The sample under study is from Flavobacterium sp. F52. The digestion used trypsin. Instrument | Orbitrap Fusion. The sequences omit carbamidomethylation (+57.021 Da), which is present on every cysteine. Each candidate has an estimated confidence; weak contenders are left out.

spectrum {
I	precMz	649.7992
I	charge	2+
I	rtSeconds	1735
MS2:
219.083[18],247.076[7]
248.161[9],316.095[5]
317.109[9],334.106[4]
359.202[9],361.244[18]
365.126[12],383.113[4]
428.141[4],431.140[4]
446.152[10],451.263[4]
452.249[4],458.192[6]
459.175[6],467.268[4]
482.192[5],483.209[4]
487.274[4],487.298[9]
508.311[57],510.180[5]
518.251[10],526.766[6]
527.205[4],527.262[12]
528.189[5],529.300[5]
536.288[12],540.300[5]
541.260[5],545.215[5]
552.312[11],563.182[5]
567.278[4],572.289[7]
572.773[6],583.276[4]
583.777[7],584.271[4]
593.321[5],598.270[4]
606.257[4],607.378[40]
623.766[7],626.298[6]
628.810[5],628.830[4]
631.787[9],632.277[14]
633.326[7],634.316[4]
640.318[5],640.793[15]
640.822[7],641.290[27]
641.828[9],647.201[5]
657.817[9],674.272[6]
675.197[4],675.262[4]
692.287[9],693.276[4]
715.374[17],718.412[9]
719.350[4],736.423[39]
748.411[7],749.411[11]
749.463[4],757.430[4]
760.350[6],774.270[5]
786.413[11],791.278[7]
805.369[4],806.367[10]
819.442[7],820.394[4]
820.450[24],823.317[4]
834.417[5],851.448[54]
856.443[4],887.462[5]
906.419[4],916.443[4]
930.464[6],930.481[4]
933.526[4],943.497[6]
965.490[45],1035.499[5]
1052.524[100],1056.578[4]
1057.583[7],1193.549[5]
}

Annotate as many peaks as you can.
y(2)+ +TK	248.161
y(3)+ +I	361.244
y(4)+ +F	508.311
y(5)+ +V	607.378
y(6)+ +E	736.423
y(7)+ +D	851.448
y(8)+ +N	965.490
y(9)+ +S	1052.524
y(9)++	526.766
b(2)+ +DM	247.076
b(3)+ +S	334.106
b(7)+	791.278
y(6)-H2O+	718.412
y(7)-NH3+	834.417
y(9)-NH3+	1035.499
y(9)-NH3++	518.251
y(10)-H2O++	583.276
y(10)-NH3++	583.777
b(3)-H2O+	316.095
b(6)-NH3+	675.197
a(2)+	219.083
prec-H2O++	640.793
prec-NH3++	641.290
int SND	317.109
int SNDE	446.152

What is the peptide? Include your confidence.
1. DMSNDEVFITK (99%)
Probable second peptide in the scan: FEVKEPGEGSTAYTYIR/3 at m/z 649.65, with y(3)+ 451.263, y(4)+ 552.312, b(5)+ 633.326, y(5)+ 715.374, y(6)+ 786.413, y(7)+ 887.462, b(8)+ 916.443